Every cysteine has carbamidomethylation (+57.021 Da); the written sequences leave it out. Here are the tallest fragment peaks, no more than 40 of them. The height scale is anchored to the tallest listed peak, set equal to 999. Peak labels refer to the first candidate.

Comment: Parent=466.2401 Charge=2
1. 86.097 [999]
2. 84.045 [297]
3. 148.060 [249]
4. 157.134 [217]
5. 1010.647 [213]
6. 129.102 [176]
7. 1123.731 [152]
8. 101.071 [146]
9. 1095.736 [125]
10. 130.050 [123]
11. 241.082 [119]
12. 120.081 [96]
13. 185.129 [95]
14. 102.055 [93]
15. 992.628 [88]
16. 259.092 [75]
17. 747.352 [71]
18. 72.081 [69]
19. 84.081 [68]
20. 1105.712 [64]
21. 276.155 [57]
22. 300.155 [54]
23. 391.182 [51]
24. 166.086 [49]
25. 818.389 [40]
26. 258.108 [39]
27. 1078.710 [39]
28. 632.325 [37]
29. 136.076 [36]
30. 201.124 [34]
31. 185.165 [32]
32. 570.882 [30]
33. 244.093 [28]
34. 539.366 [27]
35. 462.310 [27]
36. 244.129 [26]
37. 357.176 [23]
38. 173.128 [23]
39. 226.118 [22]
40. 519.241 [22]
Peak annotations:
mz,ion
148.060,y(1) +E
276.155,y(2) +K
391.182,y(3) +D
519.241,y(4) +Q
632.325,y(5) +L
747.352,y(6) +D
818.389,y(7) +A
185.129,b(2) +LA
300.155,b(3) +D
130.050,y(1)-H2O
157.134,a(2)
244.093,internal-QD
244.129,internal-DK
357.176,internal-DLQ
84.045,immonium E-H2O
84.081,immonium K-NH3
86.097,immonium L/I
101.071,immonium Q
102.055,immonium E
Candidates:
- LADLQDKE (99%)
Modifications: none
Molecular formula: C39H66N10O16
Mass error: -0.2 ppm
Share of listed intensity explained: 64%
Bonds covered: 7 of 7

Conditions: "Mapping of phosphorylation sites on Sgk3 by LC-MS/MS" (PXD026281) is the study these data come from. The sample under study is from Homo sapiens. The sample: strain: HEK 293T cells (expression host); material: purified recombinant Sgk3 protein; extract: GluC digest. Protein cleavage by Glu-C. Spectra from Q Exactive. Fragments with a clear isotope pattern were recalculated as singly charged ions.